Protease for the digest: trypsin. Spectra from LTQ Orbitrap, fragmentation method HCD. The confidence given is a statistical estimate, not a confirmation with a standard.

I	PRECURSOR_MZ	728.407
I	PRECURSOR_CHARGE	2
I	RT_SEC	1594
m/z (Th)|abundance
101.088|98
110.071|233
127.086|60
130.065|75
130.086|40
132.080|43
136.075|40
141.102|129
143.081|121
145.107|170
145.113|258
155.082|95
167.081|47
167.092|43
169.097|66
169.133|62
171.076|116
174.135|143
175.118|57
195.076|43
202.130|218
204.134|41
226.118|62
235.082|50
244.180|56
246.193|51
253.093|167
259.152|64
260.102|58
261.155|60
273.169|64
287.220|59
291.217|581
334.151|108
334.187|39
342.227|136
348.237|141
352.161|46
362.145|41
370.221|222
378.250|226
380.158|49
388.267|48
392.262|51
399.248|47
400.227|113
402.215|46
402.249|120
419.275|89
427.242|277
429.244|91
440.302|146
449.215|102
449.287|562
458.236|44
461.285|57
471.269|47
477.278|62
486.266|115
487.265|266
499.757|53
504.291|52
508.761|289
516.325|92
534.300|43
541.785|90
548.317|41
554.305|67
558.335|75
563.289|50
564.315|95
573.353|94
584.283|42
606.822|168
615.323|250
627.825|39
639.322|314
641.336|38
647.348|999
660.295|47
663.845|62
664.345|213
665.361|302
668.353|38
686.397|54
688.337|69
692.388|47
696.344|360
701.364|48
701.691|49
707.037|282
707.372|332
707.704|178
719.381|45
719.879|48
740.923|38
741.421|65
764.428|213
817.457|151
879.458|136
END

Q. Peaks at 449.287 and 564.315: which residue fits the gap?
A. The residue mass of aspartate (D) is 115.027, which matches the gap of 115.028.

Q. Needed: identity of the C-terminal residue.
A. K, that is, lysine.

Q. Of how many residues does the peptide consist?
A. Residue count: 11.

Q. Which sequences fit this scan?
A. [iTRAQ4plex]-VPVHDVTDASK[iTRAQ4plex]
Est. probability: 99%

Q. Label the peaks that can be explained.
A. 110.071 H immonium, 244.180 b1, 291.217 y1, 334.187 internal-PVH, 352.161 internal-VHD, 378.250 y2, 440.302 b3, 449.215 internal-PVHD, 449.287 y3, 499.757 y8-18^2, 508.761 y8^2, 564.315 y4, 606.822 y10^2, 647.348 y5-18, 665.361 y5, 692.388 b5, 764.428 y6, 879.458 y7

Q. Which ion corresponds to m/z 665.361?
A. m/z 665.361 is y5: the last 5 residues (TDASK), charge 1+.

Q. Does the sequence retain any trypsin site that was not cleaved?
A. None.

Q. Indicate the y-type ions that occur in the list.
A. y1, y2, y3, y4, y5, y6, y7, y8 and y10.